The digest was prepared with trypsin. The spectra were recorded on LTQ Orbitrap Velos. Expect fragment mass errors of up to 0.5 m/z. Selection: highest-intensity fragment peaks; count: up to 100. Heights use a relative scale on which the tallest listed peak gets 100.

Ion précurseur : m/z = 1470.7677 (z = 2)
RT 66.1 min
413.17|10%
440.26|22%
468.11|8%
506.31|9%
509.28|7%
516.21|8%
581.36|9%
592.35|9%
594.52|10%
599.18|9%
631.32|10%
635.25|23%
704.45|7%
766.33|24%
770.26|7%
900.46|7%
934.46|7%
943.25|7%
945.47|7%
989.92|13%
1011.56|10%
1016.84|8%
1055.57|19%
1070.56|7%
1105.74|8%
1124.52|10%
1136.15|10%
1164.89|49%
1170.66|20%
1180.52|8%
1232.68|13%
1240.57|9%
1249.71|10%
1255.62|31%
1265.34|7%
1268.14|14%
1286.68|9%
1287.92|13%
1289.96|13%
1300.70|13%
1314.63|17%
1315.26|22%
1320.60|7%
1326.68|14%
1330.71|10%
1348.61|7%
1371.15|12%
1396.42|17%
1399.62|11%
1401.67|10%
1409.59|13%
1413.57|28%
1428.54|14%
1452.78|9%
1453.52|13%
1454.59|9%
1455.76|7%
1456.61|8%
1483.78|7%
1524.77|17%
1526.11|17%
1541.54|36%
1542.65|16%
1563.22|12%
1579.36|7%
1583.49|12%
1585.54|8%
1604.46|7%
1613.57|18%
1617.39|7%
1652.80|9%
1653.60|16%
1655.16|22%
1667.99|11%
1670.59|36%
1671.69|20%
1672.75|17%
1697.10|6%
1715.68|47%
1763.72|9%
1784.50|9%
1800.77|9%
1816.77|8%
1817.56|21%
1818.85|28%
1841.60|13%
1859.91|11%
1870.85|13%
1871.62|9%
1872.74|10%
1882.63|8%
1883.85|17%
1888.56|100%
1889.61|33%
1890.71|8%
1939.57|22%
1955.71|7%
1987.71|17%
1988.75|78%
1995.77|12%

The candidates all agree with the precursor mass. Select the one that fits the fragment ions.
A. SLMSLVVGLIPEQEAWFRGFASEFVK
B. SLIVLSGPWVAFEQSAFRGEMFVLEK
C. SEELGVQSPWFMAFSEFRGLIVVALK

Option B: SLIVLSGPWVAFEQSAFRGEMFVLEK. b and y ions matched in the spectrum: 5 for A, 17 for B and 2 for C.

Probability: 0.99
Fragment annotation: 413.17 = b4+ | 635.25 = y5+ | 766.33 = y6+ | 900.46 = y15-H2O++ | 1136.15 = y19++ | 1164.89 = y20++ | 1255.62 = y10+ | 1326.68 = y11+ | 1396.42 = y12-NH3+ | 1399.62 = b13+ | 1413.57 = y12+ | 1541.54 = y13+ | 1542.65 = y13+ isotope | 1653.60 = y14-NH3+ | 1670.59 = y14+ | 1671.69 = y14+ isotope | 1817.56 = y15+ | 1888.56 = y16+ | 1889.61 = y16+ isotope | 1987.71 = y17+ | 1988.75 = b18+